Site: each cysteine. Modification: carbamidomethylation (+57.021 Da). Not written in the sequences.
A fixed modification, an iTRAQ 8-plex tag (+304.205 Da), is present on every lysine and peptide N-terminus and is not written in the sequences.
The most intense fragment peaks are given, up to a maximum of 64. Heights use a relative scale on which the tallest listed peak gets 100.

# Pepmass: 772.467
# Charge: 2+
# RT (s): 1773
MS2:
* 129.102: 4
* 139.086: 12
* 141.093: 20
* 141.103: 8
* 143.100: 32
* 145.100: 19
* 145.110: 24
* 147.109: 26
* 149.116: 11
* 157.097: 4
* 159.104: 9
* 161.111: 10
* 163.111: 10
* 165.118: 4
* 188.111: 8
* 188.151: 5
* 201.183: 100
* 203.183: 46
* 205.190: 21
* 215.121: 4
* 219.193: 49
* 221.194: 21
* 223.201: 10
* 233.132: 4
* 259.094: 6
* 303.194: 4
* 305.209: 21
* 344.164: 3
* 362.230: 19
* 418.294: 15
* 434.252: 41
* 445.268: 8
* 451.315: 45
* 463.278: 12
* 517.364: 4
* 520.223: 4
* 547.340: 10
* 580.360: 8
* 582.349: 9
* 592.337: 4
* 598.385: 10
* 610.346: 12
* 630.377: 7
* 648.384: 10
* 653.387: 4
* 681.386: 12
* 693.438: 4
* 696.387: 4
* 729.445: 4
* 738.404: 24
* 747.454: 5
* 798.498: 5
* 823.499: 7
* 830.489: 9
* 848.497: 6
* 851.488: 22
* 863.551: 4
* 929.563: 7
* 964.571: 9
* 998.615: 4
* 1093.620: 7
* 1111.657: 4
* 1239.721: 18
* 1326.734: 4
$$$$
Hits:
- GTFAGLIEK	0.99
Elemental formula: C57[13C]14H118N16[15N]2O19
Monoisotopic mass: 1542.9231 Da
Matched intensity: 26%
Cleavages seen: 8 of 8
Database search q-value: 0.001
Protein's organism: Microcystis aeruginosa
Neutral mass: 1542.919 Da
Peaks accounted for: 305.209 whole tag, 362.230 b1, 445.268 b2-H2O, 451.315 y1, 463.278 b2, 580.360 y2, 582.349 a3, 592.337 b3-H2O, 610.346 b3, 653.387 a4, 681.386 b4, 693.438 y3, 738.404 b5, 851.488 b6, 863.551 y5, 964.571 b7, 1093.620 b8

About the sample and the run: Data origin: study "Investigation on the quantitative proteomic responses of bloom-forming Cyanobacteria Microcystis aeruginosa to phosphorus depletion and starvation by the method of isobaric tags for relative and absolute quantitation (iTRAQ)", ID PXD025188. Organism(s): Microcystis aeruginosa. Sample conditions: strain: FACHB-905; material: cells; medium: BG-11 with varied phosphorus; time: 7 days; mixed conditions: phosphorus 5.4 mg/L (2 replicates), 0.054 mg/L (3 replicates), 0 mg/L (3 replicates); fraction: SCX fraction 6. Enzyme: trypsin. Fragmentation by HCD; spectra measured on Q Exactive HF.